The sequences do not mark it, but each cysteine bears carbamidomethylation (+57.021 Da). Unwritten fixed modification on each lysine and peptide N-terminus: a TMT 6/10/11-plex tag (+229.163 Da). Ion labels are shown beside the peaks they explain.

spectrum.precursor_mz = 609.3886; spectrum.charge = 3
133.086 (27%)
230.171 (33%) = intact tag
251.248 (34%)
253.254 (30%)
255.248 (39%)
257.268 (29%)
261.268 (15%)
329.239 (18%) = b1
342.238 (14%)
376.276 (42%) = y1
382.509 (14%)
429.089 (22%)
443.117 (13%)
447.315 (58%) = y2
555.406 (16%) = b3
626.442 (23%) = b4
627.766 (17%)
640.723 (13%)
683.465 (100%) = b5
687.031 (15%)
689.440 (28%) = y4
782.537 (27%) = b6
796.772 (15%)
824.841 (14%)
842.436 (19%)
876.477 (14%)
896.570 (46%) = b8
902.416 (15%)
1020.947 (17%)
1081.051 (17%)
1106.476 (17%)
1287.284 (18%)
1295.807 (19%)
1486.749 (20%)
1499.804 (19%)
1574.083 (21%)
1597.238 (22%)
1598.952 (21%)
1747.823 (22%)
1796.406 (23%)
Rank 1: VLLAGVGGLGAELAK - 0.99
Formula: C78[13C]8H150N18[15N]2O22
Error: -0.2 ppm
Backbone bonds with an ion: 9 of 14
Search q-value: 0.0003
Observed mass: 1825.144 Da
Order taken from the database: L9-A11, E12-L13

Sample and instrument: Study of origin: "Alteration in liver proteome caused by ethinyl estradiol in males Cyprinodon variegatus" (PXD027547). The sample derives from Cyprinodon variegatus. The sample: run type: fraction series; material: liver; sex: male; TMT mix: 5 ethinyl estradiol 100 ng/L pools and 5 solvent control (DMSO) pools; time: 7 days exposure. The proteins underwent trypsin digestion. Spectra from LTQ Orbitrap Elite.